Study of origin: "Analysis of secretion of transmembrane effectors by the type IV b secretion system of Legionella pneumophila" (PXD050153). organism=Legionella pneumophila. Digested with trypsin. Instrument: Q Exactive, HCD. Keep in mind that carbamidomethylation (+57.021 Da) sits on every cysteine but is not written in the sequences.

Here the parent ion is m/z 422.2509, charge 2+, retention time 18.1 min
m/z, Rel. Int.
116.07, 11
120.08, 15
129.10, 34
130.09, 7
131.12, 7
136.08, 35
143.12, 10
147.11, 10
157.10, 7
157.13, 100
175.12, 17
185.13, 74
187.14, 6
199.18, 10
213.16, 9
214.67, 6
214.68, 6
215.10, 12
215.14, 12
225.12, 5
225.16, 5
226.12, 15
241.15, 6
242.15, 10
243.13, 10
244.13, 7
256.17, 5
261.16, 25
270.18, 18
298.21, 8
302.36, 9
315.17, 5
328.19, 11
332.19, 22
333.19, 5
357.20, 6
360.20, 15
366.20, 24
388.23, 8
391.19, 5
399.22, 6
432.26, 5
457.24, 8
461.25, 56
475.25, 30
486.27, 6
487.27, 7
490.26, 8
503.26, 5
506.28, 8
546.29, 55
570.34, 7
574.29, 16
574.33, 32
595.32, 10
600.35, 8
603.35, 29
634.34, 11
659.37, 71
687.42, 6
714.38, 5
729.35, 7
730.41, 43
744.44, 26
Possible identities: {"LALAE[+14.0157]ANK": "90%"}
Modifications: methylation on E5 | Monoisotopic mass: 842.4862 Da | Matched intensity: 50% | Bonds covered: 7 of 7 | Neutral mass: 842.487 Da | Residues whose order the peaks leave open: none
Marked peaks: y1-H2O = 129.10 | y1-NH3 = 130.09 | y1 = 147.11 | a2 = 157.13 | b2 = 185.13 | internal AE[+14.0157] = 215.10 | y2-NH3 = 244.13 | internal ALA = 256.17 | y2 = 261.16 | b3 = 298.21 | y3-NH3 = 315.17 | internal LAE[+14.0157] = 328.19 | y3 = 332.19 | internal ALAE[+14.0157] = 399.22 | y4-H2O = 457.24 | y4 = 475.25 | y5 = 546.29 | y6 = 659.37 | y7 = 730.41